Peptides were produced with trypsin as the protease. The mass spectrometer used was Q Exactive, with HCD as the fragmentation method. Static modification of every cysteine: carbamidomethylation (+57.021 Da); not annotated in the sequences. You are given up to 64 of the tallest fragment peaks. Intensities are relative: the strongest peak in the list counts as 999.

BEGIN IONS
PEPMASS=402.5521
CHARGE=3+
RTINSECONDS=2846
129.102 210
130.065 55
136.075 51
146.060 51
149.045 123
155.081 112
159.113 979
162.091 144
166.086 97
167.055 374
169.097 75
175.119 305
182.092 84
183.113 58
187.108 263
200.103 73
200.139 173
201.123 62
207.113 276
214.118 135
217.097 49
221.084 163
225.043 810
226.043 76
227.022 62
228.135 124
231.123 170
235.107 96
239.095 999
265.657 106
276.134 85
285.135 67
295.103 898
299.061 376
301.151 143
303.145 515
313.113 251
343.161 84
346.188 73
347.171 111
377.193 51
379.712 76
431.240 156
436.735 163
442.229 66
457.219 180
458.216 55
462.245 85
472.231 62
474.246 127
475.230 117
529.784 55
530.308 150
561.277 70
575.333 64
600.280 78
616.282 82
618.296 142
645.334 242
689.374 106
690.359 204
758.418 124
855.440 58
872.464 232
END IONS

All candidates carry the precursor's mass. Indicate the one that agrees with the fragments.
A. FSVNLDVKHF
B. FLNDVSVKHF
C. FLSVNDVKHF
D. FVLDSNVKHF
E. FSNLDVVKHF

Candidate A. b and y ions matched to peaks: 12 for A, 6 for B, 7 for C, 6 for D and 7 for E.

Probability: 0.99
Peak labels:
303.15: y2
207.11: a2
645.33: y5
872.46: y7
436.74: y7++
431.24: y3
530.31: y4
301.15: SVN internal
758.42: y6
265.66: y4++
166.09: y1
235.11: b2
343.16: NLD internal
379.71: y6++
285.14: y2-H2O
442.23: VNLD internal
855.44: y7-NH3
529.78: y9++
217.10: b2-H2O